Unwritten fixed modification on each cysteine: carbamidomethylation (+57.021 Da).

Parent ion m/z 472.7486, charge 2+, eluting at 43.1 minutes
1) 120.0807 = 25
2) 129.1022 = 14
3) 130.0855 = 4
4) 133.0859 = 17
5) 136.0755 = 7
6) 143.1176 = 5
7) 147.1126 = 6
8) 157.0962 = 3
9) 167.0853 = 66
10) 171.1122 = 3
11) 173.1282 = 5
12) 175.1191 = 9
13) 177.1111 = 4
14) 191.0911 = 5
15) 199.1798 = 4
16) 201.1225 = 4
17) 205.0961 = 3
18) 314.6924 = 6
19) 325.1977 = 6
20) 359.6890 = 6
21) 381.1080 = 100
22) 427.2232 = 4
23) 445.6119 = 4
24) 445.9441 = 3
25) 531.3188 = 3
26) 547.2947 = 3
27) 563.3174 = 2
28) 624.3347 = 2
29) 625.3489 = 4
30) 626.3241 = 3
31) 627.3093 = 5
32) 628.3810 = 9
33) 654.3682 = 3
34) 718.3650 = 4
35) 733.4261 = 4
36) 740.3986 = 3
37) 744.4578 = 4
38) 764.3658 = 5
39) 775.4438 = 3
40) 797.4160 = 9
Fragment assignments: imm F (120.0807), y1-H2O (129.1022), y7 (797.4160), imm Y (136.0755), y1 (147.1126), y5 (627.3093), y1-NH3 (130.0855), y6 (740.3986), b2 (205.0961), y5-CH4SO (563.3174)
Plausible peptides: {"FGIM(+15.99)GLYK": "high, 99%"}
Mods: oxidation on M4
Error: -1.1 ppm
Cleavages seen: 4 of 7
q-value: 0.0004
Protein: Peroxisomal membrane protein PMP34 (SLC25A17, O43808)
Protein positions: 261-268
Species: Homo sapiens
Observed mass: 943.483 Da
Order not shown by the fragments: M4-Y7

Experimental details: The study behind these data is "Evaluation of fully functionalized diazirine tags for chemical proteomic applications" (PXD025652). Species sampled: Homo sapiens. Cleaved with trypsin. For these measurements the instrument was Orbitrap Fusion Lumos and fragmentation was done by HCD.